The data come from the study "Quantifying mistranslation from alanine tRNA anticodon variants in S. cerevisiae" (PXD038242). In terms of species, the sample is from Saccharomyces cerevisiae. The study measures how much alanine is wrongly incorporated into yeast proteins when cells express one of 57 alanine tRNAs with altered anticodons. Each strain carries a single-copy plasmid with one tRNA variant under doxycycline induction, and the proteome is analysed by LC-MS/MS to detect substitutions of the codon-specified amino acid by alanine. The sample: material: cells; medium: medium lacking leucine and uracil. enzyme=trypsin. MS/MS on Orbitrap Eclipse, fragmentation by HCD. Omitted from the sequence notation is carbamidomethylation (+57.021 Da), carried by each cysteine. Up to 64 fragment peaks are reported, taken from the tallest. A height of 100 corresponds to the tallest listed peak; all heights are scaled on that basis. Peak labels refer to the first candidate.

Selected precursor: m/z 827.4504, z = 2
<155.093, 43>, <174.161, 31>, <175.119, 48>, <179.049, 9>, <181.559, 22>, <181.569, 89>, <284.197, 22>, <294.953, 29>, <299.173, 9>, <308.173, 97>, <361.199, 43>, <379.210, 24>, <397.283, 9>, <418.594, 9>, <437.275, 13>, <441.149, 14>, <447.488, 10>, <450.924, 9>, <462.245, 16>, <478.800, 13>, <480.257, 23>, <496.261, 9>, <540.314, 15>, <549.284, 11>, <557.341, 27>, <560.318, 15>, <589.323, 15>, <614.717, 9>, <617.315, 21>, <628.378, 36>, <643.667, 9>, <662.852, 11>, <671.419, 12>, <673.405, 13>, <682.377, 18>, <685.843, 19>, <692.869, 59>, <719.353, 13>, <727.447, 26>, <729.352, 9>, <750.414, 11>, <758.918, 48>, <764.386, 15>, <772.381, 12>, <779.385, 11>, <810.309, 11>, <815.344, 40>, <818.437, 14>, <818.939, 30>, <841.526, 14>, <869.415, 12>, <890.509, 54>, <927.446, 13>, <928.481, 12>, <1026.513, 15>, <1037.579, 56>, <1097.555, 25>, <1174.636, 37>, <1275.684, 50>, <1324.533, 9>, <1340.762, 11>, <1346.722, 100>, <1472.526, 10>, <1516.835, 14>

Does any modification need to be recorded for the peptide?
Yes; acetylation on K2.

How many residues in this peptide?
14 residues in total.

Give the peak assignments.
| m/z | ion |
|---|---|
| 175.12 | y1 |
| 557.34 | y5 |
| 628.38 | y6 |
| 727.45 | y7 |
| 890.51 | y8 |
| 1037.58 | y9 |
| 1174.64 | y10 |
| 1275.68 | y11 |
| 1346.72 | y12 |
| 1516.84 | y13 |
| 758.92 | y13^2 |
| 308.17 | b2 |
| 379.21 | b3 |
| 480.26 | b4 |
| 617.32 | b5 |
| 764.39 | b6 |
| 927.45 | b7 |
| 1026.51 | b8 |
| 1097.56 | b9 |
| 549.28 | b9^2 |
| 540.31 | y5-NH3 |
| 361.20 | b3-H2O |
| 462.25 | b4-H2O |
| 589.32 | a5 |
| 818.44 | precursor-H2O^2 |
| 818.94 | precursor-NH3^2 |

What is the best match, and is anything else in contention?
* HK(+42.01)ATHFYVAPTALR 0.99